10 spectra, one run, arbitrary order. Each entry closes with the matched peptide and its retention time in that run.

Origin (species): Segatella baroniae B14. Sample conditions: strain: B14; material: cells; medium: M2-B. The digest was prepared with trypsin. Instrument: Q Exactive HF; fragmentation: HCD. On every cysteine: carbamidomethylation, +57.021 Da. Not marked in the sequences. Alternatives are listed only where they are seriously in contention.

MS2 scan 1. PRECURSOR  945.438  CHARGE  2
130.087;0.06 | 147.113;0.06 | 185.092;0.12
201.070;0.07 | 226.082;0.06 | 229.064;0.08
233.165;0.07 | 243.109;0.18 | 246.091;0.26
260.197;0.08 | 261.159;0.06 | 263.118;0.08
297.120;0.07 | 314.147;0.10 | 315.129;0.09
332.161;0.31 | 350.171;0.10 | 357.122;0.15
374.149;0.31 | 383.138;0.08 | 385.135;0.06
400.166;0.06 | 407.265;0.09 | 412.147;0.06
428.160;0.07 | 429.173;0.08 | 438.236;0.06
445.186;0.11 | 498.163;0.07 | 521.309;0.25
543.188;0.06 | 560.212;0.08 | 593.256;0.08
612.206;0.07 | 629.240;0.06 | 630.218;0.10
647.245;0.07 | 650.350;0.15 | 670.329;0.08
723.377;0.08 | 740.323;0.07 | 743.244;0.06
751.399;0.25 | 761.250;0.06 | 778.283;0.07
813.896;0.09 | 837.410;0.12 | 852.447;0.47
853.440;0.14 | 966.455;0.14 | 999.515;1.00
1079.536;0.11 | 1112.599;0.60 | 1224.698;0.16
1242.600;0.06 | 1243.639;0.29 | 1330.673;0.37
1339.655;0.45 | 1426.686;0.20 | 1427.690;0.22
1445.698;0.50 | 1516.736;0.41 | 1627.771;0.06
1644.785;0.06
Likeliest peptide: MNQADSMIFTTENFLK, near certain
Ion assignments:
130.087,y1-NH3
147.113,y1
229.064,b2-NH3
233.165,int(IF-CO)
243.109,int(NQ)
246.091,b2
260.197,y2
261.159,int(IF)
314.147,int(NQA)
315.129,int(QAD)
332.161,int(FTT-H2O)
350.171,int(FTT)
357.122,b3-NH3
374.149,b3
407.265,y3
428.160,b4-NH3
429.173,int(NQAD)
445.186,b4
521.309,y4
543.188,b5-NH3
560.212,b5
629.240,b6-H2O
630.218,b6-NH3
647.245,b6
650.350,y5
751.399,y6
778.283,b7
813.896,y14-H2O++
852.447,y7
999.515,y8
1112.599,y9
1243.639,y10
1330.673,y11
1427.690,y12-H2O
1445.698,y12
1516.736,y13
1627.771,y14-NH3
1644.785,y14
Retention time: 79.0 min

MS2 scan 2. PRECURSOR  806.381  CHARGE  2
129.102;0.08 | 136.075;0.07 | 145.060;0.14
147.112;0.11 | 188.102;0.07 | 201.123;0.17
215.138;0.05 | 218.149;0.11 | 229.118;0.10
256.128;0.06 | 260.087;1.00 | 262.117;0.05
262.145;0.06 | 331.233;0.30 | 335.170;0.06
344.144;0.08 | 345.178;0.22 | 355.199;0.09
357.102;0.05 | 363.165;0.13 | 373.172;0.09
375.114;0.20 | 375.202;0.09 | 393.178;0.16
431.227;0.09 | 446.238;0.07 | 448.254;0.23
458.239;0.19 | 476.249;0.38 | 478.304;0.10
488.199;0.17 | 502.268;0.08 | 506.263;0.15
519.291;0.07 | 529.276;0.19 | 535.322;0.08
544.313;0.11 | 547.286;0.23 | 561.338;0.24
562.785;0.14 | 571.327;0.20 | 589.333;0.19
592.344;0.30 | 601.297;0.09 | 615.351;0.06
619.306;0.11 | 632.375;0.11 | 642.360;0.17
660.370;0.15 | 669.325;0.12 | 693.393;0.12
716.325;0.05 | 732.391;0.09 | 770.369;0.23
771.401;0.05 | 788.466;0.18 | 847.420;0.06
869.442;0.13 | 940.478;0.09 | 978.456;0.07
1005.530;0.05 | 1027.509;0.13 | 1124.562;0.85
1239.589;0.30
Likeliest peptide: SGDIDPSAVTYIMDK, near certain
Ion assignments:
129.102,y1-H2O
136.075,Imm-Y
145.060,b2
147.112,y1
256.128,int(PSA)
260.087,b3
344.144,int(DID)
345.178,a4
355.199,int(PSAV)
373.172,b4
393.178,y3
488.199,b5
506.263,y4
562.785,y10++
619.306,int(PSAVTY)
669.325,y5
770.369,y6
869.442,y7
940.478,y8
1027.509,y9
1124.562,y10
1239.589,y11
Retention time: 66.9 min

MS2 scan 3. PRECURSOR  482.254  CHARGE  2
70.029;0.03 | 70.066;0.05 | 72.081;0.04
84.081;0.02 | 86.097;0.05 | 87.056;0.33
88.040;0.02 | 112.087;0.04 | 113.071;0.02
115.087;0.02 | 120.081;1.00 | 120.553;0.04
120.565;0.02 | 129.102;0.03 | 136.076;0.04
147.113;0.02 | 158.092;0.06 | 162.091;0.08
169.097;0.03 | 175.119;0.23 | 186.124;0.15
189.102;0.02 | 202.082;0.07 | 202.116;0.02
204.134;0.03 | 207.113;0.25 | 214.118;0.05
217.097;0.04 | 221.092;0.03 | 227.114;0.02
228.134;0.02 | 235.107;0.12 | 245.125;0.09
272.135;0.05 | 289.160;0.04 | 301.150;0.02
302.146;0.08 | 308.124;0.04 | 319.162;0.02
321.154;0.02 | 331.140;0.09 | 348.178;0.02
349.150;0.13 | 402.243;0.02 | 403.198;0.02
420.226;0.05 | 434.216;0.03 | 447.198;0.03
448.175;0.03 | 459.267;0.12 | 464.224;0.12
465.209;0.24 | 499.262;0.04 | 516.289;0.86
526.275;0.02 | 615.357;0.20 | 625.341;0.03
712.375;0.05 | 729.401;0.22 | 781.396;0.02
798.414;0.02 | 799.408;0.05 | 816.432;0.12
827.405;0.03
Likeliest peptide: FSNVGGLNR, near certain
Ion assignments:
72.081,Imm-V
86.097,Imm-L/I
87.056,Imm-N
112.087,Imm-R-NH3
120.081,Imm-F
158.092,y1-NH3
175.119,y1
186.124,int(NV-CO)
202.082,int(SN)
207.113,a2
214.118,int(NV)
217.097,b2-H2O
228.134,int(LN)
235.107,b2
272.135,y2-NH3
289.160,y2
301.150,int(SNV)
321.154,a3
331.140,b3-H2O
349.150,b3
402.243,y3
459.267,y4
499.262,y5-NH3
516.289,y5
615.357,y6
712.375,y7-NH3
729.401,y7
798.414,y8-H2O
799.408,y8-NH3
816.432,y8
Retention time: 39.6 min

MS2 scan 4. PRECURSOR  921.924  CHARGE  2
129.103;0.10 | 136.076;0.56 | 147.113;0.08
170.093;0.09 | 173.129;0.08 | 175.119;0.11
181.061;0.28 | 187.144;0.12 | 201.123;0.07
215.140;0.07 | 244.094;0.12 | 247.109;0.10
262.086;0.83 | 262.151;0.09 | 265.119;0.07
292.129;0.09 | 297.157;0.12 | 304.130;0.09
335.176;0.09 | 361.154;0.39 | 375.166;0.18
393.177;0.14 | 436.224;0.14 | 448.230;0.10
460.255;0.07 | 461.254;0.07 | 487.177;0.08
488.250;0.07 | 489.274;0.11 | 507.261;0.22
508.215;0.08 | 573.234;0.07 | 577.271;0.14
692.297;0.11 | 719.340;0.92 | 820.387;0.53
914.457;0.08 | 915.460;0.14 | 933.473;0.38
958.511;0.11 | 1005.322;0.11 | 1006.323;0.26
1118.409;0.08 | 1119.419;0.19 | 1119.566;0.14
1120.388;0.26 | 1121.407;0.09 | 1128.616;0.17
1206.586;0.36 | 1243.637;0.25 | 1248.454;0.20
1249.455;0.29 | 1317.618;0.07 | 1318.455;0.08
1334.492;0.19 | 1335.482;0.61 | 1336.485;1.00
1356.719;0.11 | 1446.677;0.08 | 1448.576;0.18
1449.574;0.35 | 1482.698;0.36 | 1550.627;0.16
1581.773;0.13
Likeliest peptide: NM(+15.99)VFESWLTPDATGMK, near certain
Ion assignments:
129.103,y1-H2O
147.113,y1
262.086,b2
297.157,b3-CH4SO
335.176,y3
361.154,b3
436.224,y4
488.250,int(SWLT)
507.261,y5
573.234,int(PDATGM)
719.340,y7
820.387,y8
915.460,y9-H2O
933.473,y9
1206.586,y11
1317.618,y12-H2O
1482.698,y13
1581.773,y14
Retention time: 73.5 min

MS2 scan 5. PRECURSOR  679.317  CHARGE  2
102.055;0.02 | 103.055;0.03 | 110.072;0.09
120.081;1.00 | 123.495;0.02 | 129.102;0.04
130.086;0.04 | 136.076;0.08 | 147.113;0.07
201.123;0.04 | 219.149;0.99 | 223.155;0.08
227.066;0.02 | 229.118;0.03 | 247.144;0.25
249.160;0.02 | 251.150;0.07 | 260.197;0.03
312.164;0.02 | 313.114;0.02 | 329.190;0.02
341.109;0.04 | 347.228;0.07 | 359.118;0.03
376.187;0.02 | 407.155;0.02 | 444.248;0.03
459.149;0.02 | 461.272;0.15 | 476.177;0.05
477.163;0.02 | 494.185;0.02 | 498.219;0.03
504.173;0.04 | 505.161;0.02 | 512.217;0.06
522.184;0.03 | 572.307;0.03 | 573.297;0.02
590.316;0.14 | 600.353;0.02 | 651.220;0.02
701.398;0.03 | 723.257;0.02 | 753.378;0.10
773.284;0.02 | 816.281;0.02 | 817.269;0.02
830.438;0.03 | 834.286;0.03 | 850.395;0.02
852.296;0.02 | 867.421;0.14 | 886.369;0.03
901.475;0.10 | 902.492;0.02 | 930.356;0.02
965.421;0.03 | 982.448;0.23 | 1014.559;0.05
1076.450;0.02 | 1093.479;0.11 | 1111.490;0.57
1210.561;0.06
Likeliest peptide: FVEDNYENSIK, near certain
Ion assignments:
102.055,Imm-E
120.081,Imm-F
129.102,y1-H2O
130.086,y1-NH3
136.076,Imm-Y
147.113,y1
201.123,int(SI)
219.149,a2
229.118,int(VE)
247.144,b2
260.197,y2
341.109,int(EDN-H2O)
347.228,y3
359.118,int(EDN)
376.187,b3
407.155,int(NYE)
444.248,y4-NH3
461.272,y4
494.185,int(YENS)
522.184,int(EDNY)
572.307,y5-H2O
590.316,y5
753.378,y6
850.395,y7-NH3
867.421,y7
965.421,y8-NH3
982.448,y8
1093.479,y9-H2O
1111.490,y9
1210.561,y10
Retention time: 47.6 min

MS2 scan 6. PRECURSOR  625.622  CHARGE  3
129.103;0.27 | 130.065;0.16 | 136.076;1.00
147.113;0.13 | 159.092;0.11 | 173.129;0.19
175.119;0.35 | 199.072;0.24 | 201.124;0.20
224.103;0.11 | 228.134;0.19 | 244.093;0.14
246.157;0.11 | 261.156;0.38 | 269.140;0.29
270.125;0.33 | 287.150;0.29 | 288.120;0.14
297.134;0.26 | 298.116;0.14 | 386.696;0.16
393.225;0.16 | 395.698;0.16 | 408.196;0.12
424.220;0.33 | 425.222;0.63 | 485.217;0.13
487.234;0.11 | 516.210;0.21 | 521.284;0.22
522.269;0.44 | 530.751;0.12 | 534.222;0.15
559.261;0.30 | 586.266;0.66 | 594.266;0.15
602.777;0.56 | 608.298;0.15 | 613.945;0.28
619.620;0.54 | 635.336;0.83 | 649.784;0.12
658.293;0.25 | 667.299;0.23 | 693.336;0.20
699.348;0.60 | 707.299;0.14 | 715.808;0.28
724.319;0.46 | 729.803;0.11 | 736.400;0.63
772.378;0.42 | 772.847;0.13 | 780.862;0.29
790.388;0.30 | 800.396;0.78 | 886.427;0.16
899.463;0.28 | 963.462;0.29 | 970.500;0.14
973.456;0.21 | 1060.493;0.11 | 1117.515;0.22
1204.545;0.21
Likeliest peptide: QWLNESGSSNHNQFAR, near certain
Ion assignments:
159.092,Imm-W
175.119,y1
228.134,int(LN)
244.093,int(NE)
246.157,y2
287.150,a2
297.134,b2-H2O
298.116,b2-NH3
386.696,y6++
393.225,y3
487.234,y8++
521.284,y4
530.751,y9++
559.261,y10++
594.266,y11-NH3++
602.777,y11++
619.620,parent-H2O+++
658.293,y12-H2O++
667.299,y12++
715.808,y13-NH3++
724.319,y13++
772.378,y6
780.862,y14++
886.427,y7
973.456,y8
1060.493,y9
1117.515,y10
1204.545,y11
Retention time: 47.1 min

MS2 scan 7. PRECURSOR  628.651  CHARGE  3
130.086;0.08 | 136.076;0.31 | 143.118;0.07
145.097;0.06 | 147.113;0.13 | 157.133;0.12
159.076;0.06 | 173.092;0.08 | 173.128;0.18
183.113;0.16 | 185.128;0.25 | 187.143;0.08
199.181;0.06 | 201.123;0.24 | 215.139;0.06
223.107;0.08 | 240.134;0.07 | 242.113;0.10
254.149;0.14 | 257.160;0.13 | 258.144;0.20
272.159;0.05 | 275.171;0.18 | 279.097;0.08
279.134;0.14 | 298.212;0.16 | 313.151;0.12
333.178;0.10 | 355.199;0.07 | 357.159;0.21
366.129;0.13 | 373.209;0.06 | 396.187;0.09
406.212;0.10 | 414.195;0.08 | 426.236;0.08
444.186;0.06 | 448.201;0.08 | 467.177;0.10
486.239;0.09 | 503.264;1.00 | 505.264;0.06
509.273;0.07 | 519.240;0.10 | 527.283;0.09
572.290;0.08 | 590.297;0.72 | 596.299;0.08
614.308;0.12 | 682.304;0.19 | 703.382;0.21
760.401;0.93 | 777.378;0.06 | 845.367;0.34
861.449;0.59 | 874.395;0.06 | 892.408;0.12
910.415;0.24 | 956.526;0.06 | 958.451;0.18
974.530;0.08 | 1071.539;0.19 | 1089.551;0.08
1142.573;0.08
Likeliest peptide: LSATATSYDLTGLSPMQK, near certain
Ion assignments:
130.086,y1-NH3
136.076,Imm-Y
145.097,int(AT-CO)
147.113,y1
159.076,int(SA)
173.092,int(AT)
173.128,a2
183.113,b2-H2O
187.143,int(LT-CO)
201.123,b2
215.139,int(LT)
254.149,b3-H2O
257.160,y2-H2O
258.144,y2-NH3
272.159,b3
275.171,y2
279.097,int(YD)
355.199,b4-H2O
357.159,int(PMQ)
366.129,int(SYD)
373.209,b4
406.212,y3
426.236,b5-H2O
467.177,int(TSYD)
486.239,y4-NH3
503.264,y4
527.283,b6-H2O
572.290,y5-H2O
590.297,y5
614.308,b7-H2O
703.382,y6
760.401,y7
777.378,b8-H2O
861.449,y8
892.408,b9-H2O
910.415,b9
956.526,y9-H2O
974.530,y9
1071.539,y10-H2O
1089.551,y10
Retention time: 64.5 min

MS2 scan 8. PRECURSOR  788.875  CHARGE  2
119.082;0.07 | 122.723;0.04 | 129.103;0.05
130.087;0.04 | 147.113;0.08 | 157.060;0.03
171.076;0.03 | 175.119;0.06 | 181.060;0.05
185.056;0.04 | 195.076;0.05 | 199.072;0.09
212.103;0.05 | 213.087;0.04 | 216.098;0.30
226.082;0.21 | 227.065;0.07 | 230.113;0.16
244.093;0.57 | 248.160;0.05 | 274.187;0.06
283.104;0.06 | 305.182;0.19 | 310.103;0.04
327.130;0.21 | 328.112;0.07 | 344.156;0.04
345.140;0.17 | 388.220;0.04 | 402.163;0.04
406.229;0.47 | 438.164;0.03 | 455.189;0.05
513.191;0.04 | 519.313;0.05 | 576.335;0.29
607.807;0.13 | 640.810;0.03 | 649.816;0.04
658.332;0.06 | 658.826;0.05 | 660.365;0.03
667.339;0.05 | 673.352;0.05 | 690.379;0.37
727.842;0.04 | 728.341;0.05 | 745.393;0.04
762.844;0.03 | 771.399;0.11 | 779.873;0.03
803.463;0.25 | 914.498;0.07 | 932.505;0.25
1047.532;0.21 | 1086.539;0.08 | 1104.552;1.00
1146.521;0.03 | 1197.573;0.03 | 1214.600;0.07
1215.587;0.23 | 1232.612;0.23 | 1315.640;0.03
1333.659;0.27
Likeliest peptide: NETQGDELNGITGTK, near certain
Ion assignments:
129.103,y1-H2O
130.087,y1-NH3
147.113,y1
212.103,int(TQ-H2O)
216.098,a2
226.082,b2-H2O
227.065,b2-NH3
230.113,int(TQ)
244.093,b2
248.160,y2
305.182,y3
327.130,b3-H2O
328.112,b3-NH3
345.140,b3
388.220,y4-H2O
402.163,int(TQGD)
406.229,y4
455.189,b4-H2O
513.191,b5-NH3
519.313,y5
576.335,y6
607.807,y12-H2O++
658.332,y13-H2O++
658.826,y13-NH3++
667.339,y13++
673.352,y7-NH3
690.379,y7
779.873,parent-H2O++
803.463,y8
914.498,y9-H2O
932.505,y9
1047.532,y10
1086.539,y11-H2O
1104.552,y11
1214.600,y12-H2O
1215.587,y12-NH3
1232.612,y12
1315.640,y13-H2O
1333.659,y13
Retention time: 45.7 min

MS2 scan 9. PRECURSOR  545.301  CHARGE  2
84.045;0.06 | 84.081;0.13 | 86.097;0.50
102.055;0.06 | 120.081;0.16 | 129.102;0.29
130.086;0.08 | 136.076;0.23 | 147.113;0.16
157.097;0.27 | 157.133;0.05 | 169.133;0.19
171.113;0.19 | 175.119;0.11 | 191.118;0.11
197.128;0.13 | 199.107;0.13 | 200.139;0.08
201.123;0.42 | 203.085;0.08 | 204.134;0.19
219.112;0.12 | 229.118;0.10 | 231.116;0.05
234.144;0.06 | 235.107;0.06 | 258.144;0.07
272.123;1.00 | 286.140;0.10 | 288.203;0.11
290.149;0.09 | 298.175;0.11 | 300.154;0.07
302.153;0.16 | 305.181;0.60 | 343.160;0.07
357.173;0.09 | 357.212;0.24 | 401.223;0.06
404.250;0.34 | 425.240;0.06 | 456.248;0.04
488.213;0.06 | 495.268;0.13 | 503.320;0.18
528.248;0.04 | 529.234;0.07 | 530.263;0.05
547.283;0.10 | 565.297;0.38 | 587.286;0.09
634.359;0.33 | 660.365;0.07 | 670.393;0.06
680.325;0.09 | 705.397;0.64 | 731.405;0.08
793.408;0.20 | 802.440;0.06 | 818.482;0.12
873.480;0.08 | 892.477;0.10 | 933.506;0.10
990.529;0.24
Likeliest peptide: VGDIAMVVTGK, near certain
Ion assignments:
84.081,Imm-K-NH3
86.097,Imm-L/I
129.102,a2
130.086,y1-NH3
147.113,y1
157.097,b2
201.123,int(VT)
203.085,int(AM)
204.134,y2
229.118,int(DI)
231.116,int(MV)
258.144,int(VTG)
272.123,b3
286.140,int(GDI)
300.154,int(DIA)
302.153,int(AMV)
305.181,y3
357.212,int(VVTG)
401.223,int(AMVV)
404.250,y4
456.248,b5
503.320,y5
587.286,b6
634.359,y6
705.397,y7
818.482,y8
933.506,y9
990.529,y10
Retention time: 57.5 min

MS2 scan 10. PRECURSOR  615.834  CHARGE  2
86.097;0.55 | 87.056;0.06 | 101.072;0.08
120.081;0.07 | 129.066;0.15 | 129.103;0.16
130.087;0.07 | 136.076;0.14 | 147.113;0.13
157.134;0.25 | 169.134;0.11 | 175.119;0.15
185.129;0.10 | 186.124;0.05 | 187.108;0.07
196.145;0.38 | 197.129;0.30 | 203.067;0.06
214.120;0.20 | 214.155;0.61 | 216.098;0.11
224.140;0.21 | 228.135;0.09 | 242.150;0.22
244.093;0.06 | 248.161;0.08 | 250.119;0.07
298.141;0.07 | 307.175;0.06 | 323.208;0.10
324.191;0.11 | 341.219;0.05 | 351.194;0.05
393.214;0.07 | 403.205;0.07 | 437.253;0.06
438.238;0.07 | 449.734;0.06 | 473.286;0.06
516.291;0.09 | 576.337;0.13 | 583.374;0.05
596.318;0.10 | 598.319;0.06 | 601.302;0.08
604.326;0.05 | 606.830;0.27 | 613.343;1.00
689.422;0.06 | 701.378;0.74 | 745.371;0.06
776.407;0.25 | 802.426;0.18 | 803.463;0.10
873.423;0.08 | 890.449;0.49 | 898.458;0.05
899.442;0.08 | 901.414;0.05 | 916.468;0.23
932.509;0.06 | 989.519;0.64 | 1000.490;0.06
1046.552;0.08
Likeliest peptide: QIVNYPLNNR, near certain
Ion assignments:
86.097,Imm-L/I
87.056,Imm-N
101.072,a1
136.076,Imm-Y
175.119,y1
186.124,int(VN-CO)
214.120,int(VN)
214.155,a2
224.140,b2-H2O
228.135,int(LN)
242.150,b2
307.175,y5++
323.208,b3-H2O
324.191,b3-NH3
341.219,b3
403.205,y3
437.253,b4-H2O
438.238,b4-NH3
516.291,y4
596.318,y5-NH3
601.302,b5-NH3
606.830,parent-H2O++
613.343,y5
776.407,y6
873.423,y7-NH3
890.449,y7
989.519,y8
Retention time: 50.5 min